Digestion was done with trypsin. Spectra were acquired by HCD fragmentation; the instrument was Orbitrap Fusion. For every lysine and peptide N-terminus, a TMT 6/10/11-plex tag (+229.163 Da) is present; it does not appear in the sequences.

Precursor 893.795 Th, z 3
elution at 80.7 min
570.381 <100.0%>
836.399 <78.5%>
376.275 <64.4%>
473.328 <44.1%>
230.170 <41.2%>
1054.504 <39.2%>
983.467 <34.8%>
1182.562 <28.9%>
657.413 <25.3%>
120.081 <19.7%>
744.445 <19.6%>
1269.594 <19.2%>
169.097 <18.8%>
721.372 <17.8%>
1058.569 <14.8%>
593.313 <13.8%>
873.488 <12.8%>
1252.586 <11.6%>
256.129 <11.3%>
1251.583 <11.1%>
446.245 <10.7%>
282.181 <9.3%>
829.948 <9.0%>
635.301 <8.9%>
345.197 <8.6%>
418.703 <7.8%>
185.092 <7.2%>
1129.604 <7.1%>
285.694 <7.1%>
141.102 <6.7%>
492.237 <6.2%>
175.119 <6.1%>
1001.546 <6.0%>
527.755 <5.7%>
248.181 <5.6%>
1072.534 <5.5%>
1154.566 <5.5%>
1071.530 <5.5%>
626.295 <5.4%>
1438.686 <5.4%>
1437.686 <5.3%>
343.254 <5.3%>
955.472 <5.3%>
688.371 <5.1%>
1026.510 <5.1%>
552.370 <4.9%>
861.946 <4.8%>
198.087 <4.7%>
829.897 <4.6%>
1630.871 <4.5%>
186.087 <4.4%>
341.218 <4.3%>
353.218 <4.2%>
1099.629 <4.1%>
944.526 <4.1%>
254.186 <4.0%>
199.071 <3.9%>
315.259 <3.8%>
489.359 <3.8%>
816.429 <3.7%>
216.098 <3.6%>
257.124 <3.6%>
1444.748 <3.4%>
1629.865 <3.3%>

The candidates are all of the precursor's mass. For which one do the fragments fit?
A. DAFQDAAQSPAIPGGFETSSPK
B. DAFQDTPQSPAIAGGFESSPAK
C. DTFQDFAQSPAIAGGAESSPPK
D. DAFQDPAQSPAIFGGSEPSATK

C; DTFQDFAQSPAIAGGAESSPPK. Tally of matched b and y ions: 4 for A, 2 for B, 21 for C and 2 for D.

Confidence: 0.99
Fragment ions: 376.28 -> y1; 473.33 -> y2; 570.38 -> y3; 285.69 -> y3++; 657.41 -> y4; 744.45 -> y5; 873.49 -> y6; 944.53 -> y7; 1001.55 -> y8; 1058.57 -> y9; 1129.60 -> y10; 345.20 -> b1; 446.25 -> b2; 593.31 -> b3; 721.37 -> b4; 836.40 -> b5; 983.47 -> b6; 1054.50 -> b7; 1182.56 -> b8; 1269.59 -> b9; 1437.69 -> b11; 552.37 -> y3-H2O; 1251.58 -> b9-H2O; 955.47 -> a6; 1026.51 -> a7; 1154.57 -> a8; 141.10 -> internal PA-CO; 169.10 -> internal PA; 185.09 -> internal SP; 186.09 -> internal AGG; 198.09 -> internal QS-H2O; 216.10 -> internal QS; 256.13 -> internal SPA; 257.12 -> internal AGGA; 282.18 -> internal PAI; 353.22 -> internal PAIA; 120.08 -> Imm-F; 230.17 -> tag ion; 1252.59 -> b9-H2O isotope; 1438.69 -> b11 isotope